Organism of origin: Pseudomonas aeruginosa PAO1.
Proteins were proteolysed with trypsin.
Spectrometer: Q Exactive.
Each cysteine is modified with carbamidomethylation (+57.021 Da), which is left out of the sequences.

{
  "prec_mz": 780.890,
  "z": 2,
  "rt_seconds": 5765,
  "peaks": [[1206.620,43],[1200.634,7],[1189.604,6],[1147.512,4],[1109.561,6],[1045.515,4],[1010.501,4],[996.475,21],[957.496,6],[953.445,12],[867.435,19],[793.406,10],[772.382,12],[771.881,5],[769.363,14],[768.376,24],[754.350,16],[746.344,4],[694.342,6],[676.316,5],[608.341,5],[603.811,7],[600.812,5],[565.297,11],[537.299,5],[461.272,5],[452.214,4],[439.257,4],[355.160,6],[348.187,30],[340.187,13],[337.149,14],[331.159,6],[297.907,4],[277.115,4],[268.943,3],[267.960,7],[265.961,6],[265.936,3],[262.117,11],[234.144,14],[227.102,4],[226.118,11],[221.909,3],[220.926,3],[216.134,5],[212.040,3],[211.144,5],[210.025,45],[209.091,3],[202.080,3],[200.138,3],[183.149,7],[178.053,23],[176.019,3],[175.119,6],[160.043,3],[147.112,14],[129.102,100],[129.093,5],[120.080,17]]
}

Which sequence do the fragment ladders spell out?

The precursor is at m/z 780.890, its charge is 2+, and its neutral mass is 1559.765 Da.

The y series is read from the C-terminus and starts from water plus a proton (19.018):
y1 147.112: +128.094 = K
y2 234.144: +87.032 = S
y3 348.187: +114.043 = N
y4 461.272: +113.085 = L/I
y5 608.341: +147.069 = F
y6 768.376: +160.035 = C(+57.02)
y7 867.435: +99.059 = V
y8 996.475: +129.040 = E
y9 1109.561: +113.086 = L/I
y10 1206.620: +97.059 = P
From the last y ion to the whole peptide (MH+): 354.15 = an unresolved gap

Stepping through the b ions from the N-terminus, beginning from a proton (1.007):
b? 355.160: +354.153 = an unresolved gap
b? 452.214: +97.054 = P
b? 565.297: +113.083 = L/I
b? 694.342: +129.045 = E
b? 793.406: +99.064 = V
b? 953.445: +160.039 = C(+57.02)

Combined: <gap 354.153>PLEVCFLNSK. These steps give only the mass of each gap. L is written for L/I.

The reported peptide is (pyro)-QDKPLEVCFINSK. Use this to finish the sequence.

(pyro)-QDK accounts for the 354.153 gap (calc. 354.154).
Calculated mass 1559.765 Da; observed 1559.765 Da.

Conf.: 99%
Marked peaks: y1-H2O+ (129.102), y10+ (1206.620), y3+ (348.187), y6+ (768.376), y8+ (996.475), y7+ (867.435), Imm-F (120.080), b3-H2O+ (337.149), y2+ (234.144), y1+ (147.112), int. PLE (340.187), b8+ (953.445), prec-NH3++ (772.382), b5+ (565.297), b7+ (793.406), int. PL-CO (183.149), y10++ (603.811), b6+ (694.342), y9+ (1109.561), y3-NH3+ (331.159), y10-NH3+ (1189.604), b3+ (355.160), y4+ (461.272), a5+ (537.299), y2-H2O+ (216.134), prec-H2O++ (771.881), int. PL (211.144), y5+ (608.341), b4+ (452.214), int. PLEV (439.257), int. NS (202.080)